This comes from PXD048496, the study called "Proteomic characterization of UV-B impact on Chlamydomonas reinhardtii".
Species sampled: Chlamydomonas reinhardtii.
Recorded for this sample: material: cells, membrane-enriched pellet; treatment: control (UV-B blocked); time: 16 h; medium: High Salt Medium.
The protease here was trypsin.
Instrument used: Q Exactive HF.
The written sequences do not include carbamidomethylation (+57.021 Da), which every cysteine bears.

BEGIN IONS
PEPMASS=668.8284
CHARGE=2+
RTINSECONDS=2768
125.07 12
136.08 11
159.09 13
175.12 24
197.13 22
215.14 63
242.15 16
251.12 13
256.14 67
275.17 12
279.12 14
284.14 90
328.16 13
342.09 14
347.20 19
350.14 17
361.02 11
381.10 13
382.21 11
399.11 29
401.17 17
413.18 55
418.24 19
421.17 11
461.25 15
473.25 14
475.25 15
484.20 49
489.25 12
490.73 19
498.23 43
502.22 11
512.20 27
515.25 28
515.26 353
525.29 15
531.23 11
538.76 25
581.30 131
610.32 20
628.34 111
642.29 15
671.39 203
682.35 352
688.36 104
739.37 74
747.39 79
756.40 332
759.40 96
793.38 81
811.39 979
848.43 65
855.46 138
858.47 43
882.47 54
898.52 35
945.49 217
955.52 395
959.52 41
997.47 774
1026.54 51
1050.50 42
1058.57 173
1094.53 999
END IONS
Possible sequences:
* EIPWETYATAR [99%]
Chemical formula: C61H89N15O19
Share of listed intensity explained: 54%
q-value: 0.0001
Source protein: V-type proton ATPase subunit H (CHLRE_01g027800v5, A8HQ97)
Taxon: Chlamydomonas reinhardtii
Measured neutral mass: 1335.642 Da
Peak annotations:
175.12: y1+
347.20: y3+
418.24: y4+
581.30: y5+
682.35: y6+
811.39: y7+
997.47: y8+
1094.53: y9+
793.38: y7-H2O+
490.73: y8-NH3++
538.76: y9-H2O++
215.14: a2+
256.14: int(PW-CO)
284.14: int(PW)
413.18: int(PWE)
136.08: Imm-Y
159.09: Imm-W
Probable co-eluting peptide: AELQLAGGAAVAPVAGGVEAAGK (3+), giving y3+ 275.17, y5+ 475.25, y8+ 688.36, y9+ 759.40, y10+ 858.47, b10+ 882.47, y11+ 955.52